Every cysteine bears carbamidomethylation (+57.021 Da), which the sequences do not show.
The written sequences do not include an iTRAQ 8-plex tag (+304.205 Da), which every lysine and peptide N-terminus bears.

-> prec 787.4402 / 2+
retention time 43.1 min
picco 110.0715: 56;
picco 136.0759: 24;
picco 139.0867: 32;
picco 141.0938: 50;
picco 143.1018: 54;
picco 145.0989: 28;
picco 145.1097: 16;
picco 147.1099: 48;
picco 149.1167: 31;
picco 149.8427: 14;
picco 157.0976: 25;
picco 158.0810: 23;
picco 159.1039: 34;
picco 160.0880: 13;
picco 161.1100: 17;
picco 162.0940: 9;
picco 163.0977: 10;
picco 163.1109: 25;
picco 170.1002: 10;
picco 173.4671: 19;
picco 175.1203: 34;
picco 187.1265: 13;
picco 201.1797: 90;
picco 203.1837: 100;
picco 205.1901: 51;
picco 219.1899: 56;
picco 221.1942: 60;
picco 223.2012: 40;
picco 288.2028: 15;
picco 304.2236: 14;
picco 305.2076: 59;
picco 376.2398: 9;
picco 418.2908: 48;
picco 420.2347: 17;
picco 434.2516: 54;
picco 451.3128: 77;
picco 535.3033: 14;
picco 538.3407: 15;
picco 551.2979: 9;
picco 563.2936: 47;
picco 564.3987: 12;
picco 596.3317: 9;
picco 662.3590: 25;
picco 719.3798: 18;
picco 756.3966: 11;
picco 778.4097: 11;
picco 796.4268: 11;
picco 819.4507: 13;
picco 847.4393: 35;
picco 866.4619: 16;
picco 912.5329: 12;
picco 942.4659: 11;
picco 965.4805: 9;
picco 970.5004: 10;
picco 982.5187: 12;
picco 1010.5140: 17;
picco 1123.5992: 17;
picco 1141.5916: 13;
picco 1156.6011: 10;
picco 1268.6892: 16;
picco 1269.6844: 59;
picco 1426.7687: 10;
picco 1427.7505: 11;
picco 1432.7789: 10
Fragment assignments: 451.3128 -> y1 +K, 564.3987 -> y2 +L, 912.5329 -> y5 +GQY, 434.2516 -> b1 +E, 563.2936 -> b2 +E, 662.3590 -> b3 +V, 719.3798 -> b4 +G, 847.4393 -> b5 +Q, 1010.5140 -> b6 +Y, 1123.5992 -> b7 +L, 535.3033 -> a2, 136.0759 -> Y immonium, 305.2076 -> cleaved tag
Likeliest peptide: EEVGQYLK
ID confidence: fairly high
Explained intensity: 24%; Bonds covered: 7 of 7; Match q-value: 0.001; Neutral mass: 1572.866 Da

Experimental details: Organism: Sus scrofa domesticus. The sample: run type: fraction series; strain: Duroc x Landrace x Large White crossbred; material: longissimus dorsi skeletal muscle; multiplexed diets: control (1.31% lysine), lysine deficiency (0.83% lysine), lysine rescue, pooled reference; fraction: 10. The enzyme used for digestion was trypsin. Mass spectrometer: Orbitrap Fusion. Fragmentation method: HCD.